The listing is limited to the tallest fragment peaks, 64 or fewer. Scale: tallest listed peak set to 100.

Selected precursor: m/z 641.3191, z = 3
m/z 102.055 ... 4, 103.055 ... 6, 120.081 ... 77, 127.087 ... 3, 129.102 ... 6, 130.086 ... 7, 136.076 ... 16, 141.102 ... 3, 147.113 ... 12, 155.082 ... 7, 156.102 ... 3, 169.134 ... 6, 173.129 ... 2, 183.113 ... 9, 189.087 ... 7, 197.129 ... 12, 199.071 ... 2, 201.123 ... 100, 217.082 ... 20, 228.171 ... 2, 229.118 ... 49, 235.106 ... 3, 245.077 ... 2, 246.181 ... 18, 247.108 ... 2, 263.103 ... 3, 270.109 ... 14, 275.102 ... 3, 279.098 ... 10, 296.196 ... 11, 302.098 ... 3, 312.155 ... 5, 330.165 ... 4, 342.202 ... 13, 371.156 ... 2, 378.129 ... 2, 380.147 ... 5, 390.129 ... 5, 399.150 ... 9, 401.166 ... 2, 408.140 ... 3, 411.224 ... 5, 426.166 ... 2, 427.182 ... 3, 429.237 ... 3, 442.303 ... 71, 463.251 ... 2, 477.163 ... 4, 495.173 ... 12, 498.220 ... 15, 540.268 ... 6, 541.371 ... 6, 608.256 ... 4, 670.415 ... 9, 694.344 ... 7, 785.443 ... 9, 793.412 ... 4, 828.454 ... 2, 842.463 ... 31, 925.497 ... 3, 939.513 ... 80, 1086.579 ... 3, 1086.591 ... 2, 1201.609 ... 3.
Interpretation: DLLSEYDFPGDDVPVIK, probability 0.95; alternatively DLLSEYDFPGDDVPIVK, probability 0.05
Two adjacent residues could be the other way round.
Formula: C88H132N18O30
Error: -0.1 ppm
Bond coverage: 10 of 16
Precursor neutral mass: 1920.935 Da
Order not fixed by the main ion series: D1-L2, E5-Y6, D12-I16
Peak annotations, assuming the first:
  102.055 imm E
  120.081 imm F
  127.087 PG-CO internal
  129.102 y1-H2O
  130.086 y1-NH3
  136.076 imm Y
  147.113 y1
  155.082 PG internal
  169.134 VP-CO internal
  189.087 SE-CO internal
  197.129 VP internal
  199.071 SE-H2O internal
  201.123 a2
  217.082 SE internal
  229.118 b2
  235.106 DF-CO internal
  263.103 DF internal
  270.109 PGD internal
  279.098 YD internal
  296.196 VPV internal
  312.155 DVP internal
  330.165 LSE internal
  342.202 b3
  380.147 SEY internal
  390.129 EYD-H2O internal
  408.140 EYD internal
  411.224 b4-H2O
  426.166 YDF internal
  427.182 DDVP internal
  429.237 b4
  495.173 SEYD internal
  540.268 b5-H2O
  670.415 y6
  785.443 y7
  842.463 y8
  939.513 y9
  1086.579 y10
  1201.609 y11

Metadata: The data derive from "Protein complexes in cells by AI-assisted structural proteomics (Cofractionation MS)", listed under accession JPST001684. The biological source of the sample is Bacillus subtilis subsp. subtilis str. 168. Conditions of this sample: strain: 168. enzyme=trypsin. The measurements were made on Q Exactive.